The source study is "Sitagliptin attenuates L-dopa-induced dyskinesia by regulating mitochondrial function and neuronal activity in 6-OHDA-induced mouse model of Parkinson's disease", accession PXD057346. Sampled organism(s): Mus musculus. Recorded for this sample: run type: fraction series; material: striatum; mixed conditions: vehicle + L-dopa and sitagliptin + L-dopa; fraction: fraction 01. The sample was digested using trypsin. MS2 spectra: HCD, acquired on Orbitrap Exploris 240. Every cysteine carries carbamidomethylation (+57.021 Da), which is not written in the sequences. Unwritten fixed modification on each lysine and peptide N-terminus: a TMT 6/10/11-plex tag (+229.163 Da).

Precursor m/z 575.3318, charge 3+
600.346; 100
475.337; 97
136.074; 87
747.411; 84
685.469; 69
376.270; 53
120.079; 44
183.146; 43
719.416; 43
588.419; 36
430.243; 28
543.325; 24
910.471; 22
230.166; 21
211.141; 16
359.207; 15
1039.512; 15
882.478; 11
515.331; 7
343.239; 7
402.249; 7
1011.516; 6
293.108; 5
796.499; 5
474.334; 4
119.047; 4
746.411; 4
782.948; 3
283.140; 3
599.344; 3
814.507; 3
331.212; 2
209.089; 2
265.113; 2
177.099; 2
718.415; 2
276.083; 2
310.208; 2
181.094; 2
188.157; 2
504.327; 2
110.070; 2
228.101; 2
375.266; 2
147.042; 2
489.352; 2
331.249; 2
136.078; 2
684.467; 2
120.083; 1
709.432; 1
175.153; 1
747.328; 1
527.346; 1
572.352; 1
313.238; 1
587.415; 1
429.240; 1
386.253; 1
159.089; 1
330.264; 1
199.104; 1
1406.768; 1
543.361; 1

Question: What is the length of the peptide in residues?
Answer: A total of 11 residues.

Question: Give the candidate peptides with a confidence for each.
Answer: EAIGFYEPIVK
Conf.: 99%
Competing matches: none

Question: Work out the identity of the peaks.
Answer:
- b4, 600.346
- y2, 475.337
- immonium Y, 136.074
- b5, 747.411
- y4, 685.469
- y1, 376.270
- immonium F, 120.079
- int PI-CO, 183.146
- a5, 719.416
- y3, 588.419
- b2, 430.243
- b3, 543.325
- b6, 910.471
- intact tag, 230.166
- int PI, 211.141
- b1, 359.207
- b7, 1039.512
- a6, 882.478
- a3, 515.331
- y4^2, 343.239
- a2, 402.249
- a7, 1011.516
- int YE, 293.108
- y5-H2O, 796.499
- y5, 814.507
- a1, 331.212
- int YE-CO, 265.113
- int PIV, 310.208
- a4, 572.352